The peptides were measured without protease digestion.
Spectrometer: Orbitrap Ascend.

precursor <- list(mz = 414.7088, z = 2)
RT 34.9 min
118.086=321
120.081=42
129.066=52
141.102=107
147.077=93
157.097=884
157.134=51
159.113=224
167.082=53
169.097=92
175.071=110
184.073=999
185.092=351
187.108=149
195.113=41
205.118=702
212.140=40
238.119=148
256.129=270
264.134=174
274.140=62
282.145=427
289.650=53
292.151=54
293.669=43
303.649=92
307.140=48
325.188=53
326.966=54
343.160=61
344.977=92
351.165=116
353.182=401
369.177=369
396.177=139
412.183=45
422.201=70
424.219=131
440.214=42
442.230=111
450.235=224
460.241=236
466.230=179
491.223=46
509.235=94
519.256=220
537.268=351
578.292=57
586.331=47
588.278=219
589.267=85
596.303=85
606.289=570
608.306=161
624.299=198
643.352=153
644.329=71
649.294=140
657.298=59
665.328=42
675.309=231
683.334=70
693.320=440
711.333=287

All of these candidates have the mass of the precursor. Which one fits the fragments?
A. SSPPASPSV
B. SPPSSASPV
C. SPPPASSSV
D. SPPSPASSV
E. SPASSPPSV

Best fit: D
b and y ions matched in the spectrum: 8 for A, 7 for B, 10 for C, 12 for D and 8 for E.

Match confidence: 98%
Peak assignments: {"118.09": "y1", "141.10": "internal PA-28", "147.08": "internal SS-28", "157.10": "a2", "167.08": "b2-18", "169.10": "internal PA", "175.07": "internal SS", "185.09": "b2", "187.11": "y2-18", "195.11": "internal PP", "205.12": "y2", "238.12": "internal SPA-18", "256.13": "internal SPA", "264.13": "b3-18", "274.14": "y3-18", "282.15": "b3", "292.15": "y3", "343.16": "internal SPAS", "351.17": "b4-18", "353.18": "internal PSPA", "369.18": "b4", "440.21": "internal PSPAS", "442.23": "y5-18", "450.24": "internal PPSPA", "460.24": "y5", "466.23": "b5", "519.26": "b6-18", "537.27": "b6", "596.30": "a7", "606.29": "b7-18", "624.30": "b7", "644.33": "y7", "683.33": "a8", "693.32": "b8-18", "711.33": "b8"}